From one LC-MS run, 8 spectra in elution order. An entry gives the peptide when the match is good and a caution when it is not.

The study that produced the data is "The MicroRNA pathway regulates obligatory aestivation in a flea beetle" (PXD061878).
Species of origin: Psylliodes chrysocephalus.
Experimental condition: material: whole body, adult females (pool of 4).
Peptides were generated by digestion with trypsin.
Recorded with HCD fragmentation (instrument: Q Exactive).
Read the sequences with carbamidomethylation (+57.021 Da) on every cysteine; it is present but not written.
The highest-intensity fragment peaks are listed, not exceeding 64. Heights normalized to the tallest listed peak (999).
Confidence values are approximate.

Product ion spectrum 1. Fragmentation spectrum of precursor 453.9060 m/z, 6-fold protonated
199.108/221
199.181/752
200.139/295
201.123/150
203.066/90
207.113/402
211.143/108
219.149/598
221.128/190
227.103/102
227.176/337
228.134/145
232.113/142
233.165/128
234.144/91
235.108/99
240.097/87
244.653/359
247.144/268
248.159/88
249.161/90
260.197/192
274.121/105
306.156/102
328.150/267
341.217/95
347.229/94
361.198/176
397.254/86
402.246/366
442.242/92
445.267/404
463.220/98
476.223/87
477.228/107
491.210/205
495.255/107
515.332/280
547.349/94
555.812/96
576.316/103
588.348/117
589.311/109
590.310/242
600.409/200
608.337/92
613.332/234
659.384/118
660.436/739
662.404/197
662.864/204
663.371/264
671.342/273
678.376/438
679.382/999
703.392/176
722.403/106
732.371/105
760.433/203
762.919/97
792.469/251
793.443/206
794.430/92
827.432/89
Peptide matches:
1. TPEYGPAHPIESIVDKWHYVHLK as its M+2 isotope 90%
Share of listed intensity explained: 17%; Residues whose order the peaks leave open: T1-P2, G5-I10, S12-I13, K16-H18, Y19-V20, L22-K23
Peak identities: 199.108: b2, 260.197: y2, 328.150: b3, 397.254: y3, 442.242: y10^3, 463.220: a4, 491.210: b4, 555.812: y8^2, 613.332: y9^2, 659.384: y5, 662.864: y10^2, 663.371: y10^2+i, 762.919: y12^2, 827.432: y13^2

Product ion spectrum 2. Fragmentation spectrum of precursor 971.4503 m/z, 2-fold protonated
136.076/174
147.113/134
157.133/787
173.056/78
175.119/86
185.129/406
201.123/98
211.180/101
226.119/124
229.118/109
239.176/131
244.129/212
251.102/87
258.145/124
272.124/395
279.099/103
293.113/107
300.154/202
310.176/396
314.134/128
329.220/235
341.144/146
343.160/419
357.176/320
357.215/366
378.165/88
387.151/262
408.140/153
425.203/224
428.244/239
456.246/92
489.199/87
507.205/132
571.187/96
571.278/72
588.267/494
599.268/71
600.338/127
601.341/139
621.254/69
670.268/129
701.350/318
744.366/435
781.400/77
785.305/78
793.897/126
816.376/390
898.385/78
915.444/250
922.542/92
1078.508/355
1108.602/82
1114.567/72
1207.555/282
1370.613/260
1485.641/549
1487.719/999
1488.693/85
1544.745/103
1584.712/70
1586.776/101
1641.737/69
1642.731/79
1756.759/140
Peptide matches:
1. AIDGVDYEYVDIYDYK as its M+1 isotope 99%
Share of listed intensity explained: 59%; Residues whose order the peaks leave open: A1-I2
Peak identities: 136.076: Y immonium, 147.113: y1, 157.133: a2, 173.056: int(DG), 185.129: b2, 201.123: int(ID-CO), 229.118: int(ID), 251.102: int(DY-CO), 272.124: int(DGV), 279.099: int(DY), 293.113: int(YE), 300.154: b3, 310.176: y2, 357.176: b4, 378.165: int(VDY), 387.151: int(DGVD), 408.140: int(DYE), 425.203: y3, 456.246: b5, 507.205: int(VDYE), 571.278: b6, 588.267: y4, 701.350: y5, 816.376: y6, 915.444: y7, 1078.508: y8, 1207.555: y9, 1370.613: y10, 1485.641: y11, 1584.712: y12, 1641.737: y13, 1642.731: y13+i, 1756.759: y14

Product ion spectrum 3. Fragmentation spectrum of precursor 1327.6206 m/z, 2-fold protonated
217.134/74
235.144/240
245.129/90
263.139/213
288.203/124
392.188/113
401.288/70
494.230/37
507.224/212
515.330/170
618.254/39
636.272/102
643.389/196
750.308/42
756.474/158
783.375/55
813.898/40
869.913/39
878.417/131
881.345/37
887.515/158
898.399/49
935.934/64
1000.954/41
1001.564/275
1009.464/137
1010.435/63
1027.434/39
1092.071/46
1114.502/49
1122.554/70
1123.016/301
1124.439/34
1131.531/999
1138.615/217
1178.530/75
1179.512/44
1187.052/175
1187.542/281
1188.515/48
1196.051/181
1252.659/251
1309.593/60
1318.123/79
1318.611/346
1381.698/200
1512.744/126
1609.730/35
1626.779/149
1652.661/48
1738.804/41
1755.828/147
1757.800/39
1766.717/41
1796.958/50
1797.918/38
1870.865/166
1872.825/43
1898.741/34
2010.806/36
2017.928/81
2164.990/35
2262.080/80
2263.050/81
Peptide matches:
1. YVEPFFDENMENHNMLQNILR as its M+1 isotope 99%
Share of listed intensity explained: 84%; Residues whose order the peaks leave open: Y1-V2, L20-R21
Peak identities: 235.144: a2, 245.129: b2-H2O, 263.139: b2, 288.203: y2, 401.288: y3, 507.224: int(PFFD), 515.330: y4, 636.272: int(PFFDE), 643.389: y5, 750.308: int(PFFDEN), 756.474: y6, 783.375: b6, 813.898: y13^2, 869.913: y14-NH3^2, 878.417: y14^2, 887.515: y7, 898.399: b7, 935.934: y15^2, 1000.954: y16-NH3^2, 1001.564: y8, 1009.464: y16^2, 1027.434: b8, 1123.016: y18-NH3^2, 1131.531: y18^2, 1138.615: y9, 1187.052: y19-H2O^2, 1187.542: y19-NH3^2, 1196.051: y19^2, 1252.659: y10, 1318.123: precursor-H2O^2, 1318.611: precursor-NH3^2, 1381.698: y11, 1512.744: y12, 1626.779: y13, 1652.661: b13, 1738.804: y14-NH3, 1755.828: y14, 1766.717: b14, 1870.865: y15, 2017.928: y16, 2164.990: y17

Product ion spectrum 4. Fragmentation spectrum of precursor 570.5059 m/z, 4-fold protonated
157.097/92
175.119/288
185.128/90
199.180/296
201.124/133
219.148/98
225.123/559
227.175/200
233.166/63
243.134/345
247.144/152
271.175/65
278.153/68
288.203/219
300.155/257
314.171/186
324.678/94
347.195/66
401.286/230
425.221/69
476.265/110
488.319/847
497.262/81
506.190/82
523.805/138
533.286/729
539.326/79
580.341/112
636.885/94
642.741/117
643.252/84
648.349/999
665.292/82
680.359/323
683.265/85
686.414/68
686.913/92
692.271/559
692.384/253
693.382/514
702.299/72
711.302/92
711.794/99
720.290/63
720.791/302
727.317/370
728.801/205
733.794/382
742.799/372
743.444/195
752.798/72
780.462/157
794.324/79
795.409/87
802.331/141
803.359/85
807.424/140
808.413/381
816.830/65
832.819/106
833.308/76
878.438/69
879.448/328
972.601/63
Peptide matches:
1. VGECVEAIDLGSDTFCSLIR + a calcium ion in place of two protons (+37.947 Da) (site open) 40%
Peak identities: 157.097: b2, 175.119: y1, 271.175: y2-NH3, 288.203: y2, 300.155: int(VEA), 314.171: int(EAI), 324.678: y5^2, 401.286: y3, 488.319: y4, 648.349: y5, 702.299: y12-H2O^2, 711.302: y12^2, 795.409: y6, 803.359: y14^2

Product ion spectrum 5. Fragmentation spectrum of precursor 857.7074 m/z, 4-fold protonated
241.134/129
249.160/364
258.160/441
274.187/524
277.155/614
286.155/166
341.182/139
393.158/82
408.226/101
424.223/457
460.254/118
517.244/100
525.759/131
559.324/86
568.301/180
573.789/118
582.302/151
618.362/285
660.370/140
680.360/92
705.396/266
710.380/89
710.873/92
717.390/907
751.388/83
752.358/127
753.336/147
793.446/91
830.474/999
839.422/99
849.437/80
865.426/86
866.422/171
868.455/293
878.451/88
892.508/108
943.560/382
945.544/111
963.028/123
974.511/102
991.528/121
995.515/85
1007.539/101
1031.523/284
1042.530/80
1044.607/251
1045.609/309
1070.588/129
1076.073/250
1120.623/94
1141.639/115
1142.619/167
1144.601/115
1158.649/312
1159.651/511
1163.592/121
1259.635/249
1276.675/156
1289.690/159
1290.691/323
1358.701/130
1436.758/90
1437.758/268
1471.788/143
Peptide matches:
1. WVQGTLNHNIIPEPDKILVDIYYSPINFK as its M+1 isotope 99%
Share of listed intensity explained: 33%; Residues whose order the peaks leave open: W1-V2, Q3-N9, P12-E13, P14-I17, P25-I26, N27-K29
Peak identities: 258.160: a2, 277.155: y2-NH3, 286.155: b2, 341.182: int(PDK), 408.226: y3, 517.244: b9-NH3^2, 525.759: b9^2, 573.789: b10-NH3^2, 582.302: b10^2, 618.362: y5, 680.360: int(PEPDKI), 705.396: y6, 868.455: y7, 963.028: y16^2, 1031.523: y8, 1076.073: y18^2, 1144.601: y9, 1163.592: b10, 1259.635: y10, 1276.675: b11, 1358.701: y11, 1471.788: y12

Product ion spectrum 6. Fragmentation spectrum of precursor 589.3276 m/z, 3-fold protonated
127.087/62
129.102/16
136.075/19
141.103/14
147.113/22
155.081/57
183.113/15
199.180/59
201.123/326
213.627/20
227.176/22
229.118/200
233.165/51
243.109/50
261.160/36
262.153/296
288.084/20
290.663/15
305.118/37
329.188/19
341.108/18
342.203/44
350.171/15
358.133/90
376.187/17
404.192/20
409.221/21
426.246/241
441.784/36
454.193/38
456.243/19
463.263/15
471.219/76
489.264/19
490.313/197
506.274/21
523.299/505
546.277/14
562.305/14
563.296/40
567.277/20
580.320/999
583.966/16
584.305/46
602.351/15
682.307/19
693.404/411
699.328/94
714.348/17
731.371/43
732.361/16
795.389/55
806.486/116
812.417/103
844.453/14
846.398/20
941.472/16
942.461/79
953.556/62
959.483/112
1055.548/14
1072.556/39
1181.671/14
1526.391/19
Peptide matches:
1. DLLNQDIFLLGPPGPR as its M+1 isotope 99%
Share of listed intensity explained: 87%; Residues whose order the peaks leave open: D1-L2, G14-R16
Peak identities: 127.087: int(GP-CO), 155.081: int(GP), 199.180: int(LL-CO), 201.123: a2, 213.627: y4^2, 227.176: int(LL), 229.118: b2, 233.165: int(IF-CO), 243.109: int(NQ), 261.160: int(IF), 262.153: y5^2, 290.663: y6^2, 329.188: y3, 342.203: b3, 358.133: int(NQD), 376.187: int(DIF), 409.221: y4-NH3, 426.246: y4, 456.243: b4, 471.219: int(LNQD), 506.274: y5-NH3, 523.299: y5, 563.296: y6-NH3, 567.277: b5-NH3, 580.320: y6, 584.305: b5, 682.307: b6-NH3, 693.404: y7, 699.328: b6, 795.389: b7-NH3, 806.486: y8, 812.417: b7, 941.472: b8-H2O, 942.461: b8-NH3, 953.556: y9, 959.483: b8, 1055.548: b9-NH3, 1072.556: b9, 1181.671: y11

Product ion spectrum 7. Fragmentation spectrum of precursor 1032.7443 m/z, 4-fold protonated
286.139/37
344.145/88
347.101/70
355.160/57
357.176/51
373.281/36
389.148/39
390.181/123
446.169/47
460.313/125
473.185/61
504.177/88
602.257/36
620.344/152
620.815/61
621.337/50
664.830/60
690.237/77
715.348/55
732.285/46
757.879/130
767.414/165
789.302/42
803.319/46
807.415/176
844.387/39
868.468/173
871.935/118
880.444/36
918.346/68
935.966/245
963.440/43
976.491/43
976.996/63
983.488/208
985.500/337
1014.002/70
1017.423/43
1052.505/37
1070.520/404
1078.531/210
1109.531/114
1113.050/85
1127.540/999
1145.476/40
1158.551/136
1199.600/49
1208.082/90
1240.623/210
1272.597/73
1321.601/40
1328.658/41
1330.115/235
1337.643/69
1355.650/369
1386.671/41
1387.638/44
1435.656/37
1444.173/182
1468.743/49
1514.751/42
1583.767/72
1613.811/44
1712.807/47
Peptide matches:
1. TKCPDIENKIESVVEQVGECVEDIDLGSDTFCSLIK as its M+1 isotope 99%
Share of listed intensity explained: 91%; Residues whose order the peaks leave open: T1-C3, P4-D5, N8-I10, S12-V13, L34-K36
Peak identities: 286.139: int(VGE), 344.145: int(VED), 347.101: int(GEC), 357.176: int(IEN), 373.281: y3, 389.148: int(ECV), 390.181: b3, 446.169: int(VGEC), 460.313: y4, 473.185: int(EDID), 504.177: int(CVED), 602.257: b5, 620.344: y5, 620.815: y11^2, 664.830: b11^2, 715.348: b6, 757.879: b13^2, 767.414: y6, 807.415: b14^2, 844.387: b7, 868.468: y7, 871.935: b15^2, 935.966: b16^2, 976.491: b17-H2O^2, 976.996: b17-NH3^2, 983.488: y8, 985.500: b17^2, 1014.002: b18^2, 1052.505: y9-H2O, 1070.520: y9, 1078.531: b19^2, 1109.531: y10-H2O, 1127.540: y10, 1158.551: b20^2, 1199.600: b10, 1208.082: b21^2, 1240.623: y11, 1272.597: b22^2, 1321.601: b23-NH3^2, 1328.658: b11, 1330.115: b23^2, 1337.643: y12-H2O, 1355.650: y12, 1386.671: b24^2, 1435.656: b25-NH3^2, 1444.173: b25^2, 1468.743: y13, 1514.751: b13, 1583.767: y14, 1613.811: b14, 1712.807: y15

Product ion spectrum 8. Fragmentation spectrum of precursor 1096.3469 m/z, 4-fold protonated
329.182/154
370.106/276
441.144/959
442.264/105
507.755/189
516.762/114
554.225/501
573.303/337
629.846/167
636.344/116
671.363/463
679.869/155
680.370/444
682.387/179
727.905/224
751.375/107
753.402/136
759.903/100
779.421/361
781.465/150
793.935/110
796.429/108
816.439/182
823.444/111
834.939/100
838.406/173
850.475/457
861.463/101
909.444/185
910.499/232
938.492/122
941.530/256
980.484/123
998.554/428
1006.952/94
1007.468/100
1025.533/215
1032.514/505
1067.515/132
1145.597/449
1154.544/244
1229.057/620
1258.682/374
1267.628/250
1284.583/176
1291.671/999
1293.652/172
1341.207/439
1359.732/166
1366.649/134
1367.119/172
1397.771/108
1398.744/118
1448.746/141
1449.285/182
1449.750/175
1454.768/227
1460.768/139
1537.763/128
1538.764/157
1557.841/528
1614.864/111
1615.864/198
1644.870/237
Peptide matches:
1. LVPLEETIKGFQKILAGELDHLPEVAFYMVGPIEEVVQK as its M+3 isotope 55%
Peak identities: 941.530: y8, 998.554: y9, 1291.671: y23-NH3^2, 1448.746: y26^2, 1538.764: y13